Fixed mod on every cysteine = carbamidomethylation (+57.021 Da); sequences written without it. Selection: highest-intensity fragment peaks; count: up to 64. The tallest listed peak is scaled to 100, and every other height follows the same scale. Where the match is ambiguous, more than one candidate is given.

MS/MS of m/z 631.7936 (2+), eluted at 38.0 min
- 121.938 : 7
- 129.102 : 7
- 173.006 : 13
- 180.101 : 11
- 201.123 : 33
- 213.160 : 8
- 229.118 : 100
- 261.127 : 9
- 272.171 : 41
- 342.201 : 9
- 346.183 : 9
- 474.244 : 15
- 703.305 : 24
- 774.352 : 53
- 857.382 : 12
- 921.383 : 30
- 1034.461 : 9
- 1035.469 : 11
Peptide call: VEIM(ox)ANDQGNR (confidence 0.99)
Calculated mass: 1261.5721 Da
Error: +0.4 ppm
Bonds covered: 6 of 10
From protein: Heat shock protein/chaperone (hsp70_4, B8BWB9)
Identified fragments: a2 (201.12), b2 (229.12), internal IM(ox) (261.13), b3 (342.20), y3 (346.18), y4 (474.24), y6 (703.31), y7 (774.35), y8-64 (857.38), y8 (921.38), y9 (1034.46), y9 13C (1035.47)

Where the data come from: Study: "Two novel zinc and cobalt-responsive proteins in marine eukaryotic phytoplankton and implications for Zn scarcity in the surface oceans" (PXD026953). Sample conditions: organism: Thalassiosira pseudonana; strain: CCMP1335; material: whole cells; treatment: zinc added (no cobalt); time: log phase; medium: EDTA-buffered trace metal seawater medium. Digestion of the proteins employed trypsin. The measurements were made on Q Exactive.